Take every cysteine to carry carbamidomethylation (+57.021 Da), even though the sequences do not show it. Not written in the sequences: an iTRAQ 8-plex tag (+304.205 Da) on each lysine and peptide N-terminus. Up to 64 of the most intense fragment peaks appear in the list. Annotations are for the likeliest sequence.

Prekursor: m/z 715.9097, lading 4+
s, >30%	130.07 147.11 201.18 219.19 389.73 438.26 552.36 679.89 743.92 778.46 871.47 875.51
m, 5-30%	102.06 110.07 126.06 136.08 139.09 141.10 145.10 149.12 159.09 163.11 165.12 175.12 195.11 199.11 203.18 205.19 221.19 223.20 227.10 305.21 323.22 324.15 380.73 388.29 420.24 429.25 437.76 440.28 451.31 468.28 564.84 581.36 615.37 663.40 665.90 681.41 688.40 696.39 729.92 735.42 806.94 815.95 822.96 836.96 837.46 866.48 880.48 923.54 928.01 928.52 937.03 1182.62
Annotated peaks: 451.31: y1 +K | 552.36: y2 +T | 681.41: y3 +E | 778.46: y4 +P | 389.73: y4++ | 875.51: y5 +P | 438.26: y5++ | 468.28: b1 +Y | 581.36: b2 +L | 696.39: b3 +D | 564.84: b4++ +K | 615.37: b5++ +T | 679.89: b6++ +E | 743.92: b7++ +Q | 836.96: b8++ +W | 880.48: b9++ +S | 937.03: b10++ +L | 663.40: y3-H2O | 380.73: y4-H2O++ | 429.25: y5-H2O++ | 871.47: b9-H2O++ | 928.01: b10-H2O++ | 928.52: b10-NH3++ | 440.28: a1 | 195.11: int(PP) | 199.11: int(PE-CO) | 227.10: int(PE) | 324.15: int(PPE) | 102.06: imm E | 136.08: imm Y | 159.09: imm W | 305.21: cleaved tag | 837.46: b8++ iso1
Match: YLDKTEQWSLLPPETK (99%)
Calculated monoisotopic mass: 2859.6150 Da
Precursor mass error: -1.9 ppm
Explained intensity: 63%
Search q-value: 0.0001
Stretches of unproven order: none

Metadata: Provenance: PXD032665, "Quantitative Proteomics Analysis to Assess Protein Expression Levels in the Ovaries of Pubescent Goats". The origin of the sample is Capra hircus. Conditions of this sample: strain: Anhui white goat; material: ovary; itraq mix: prepubertal and pubertal ovaries. The sample was digested using trypsin. Data acquired on Q Exactive HF.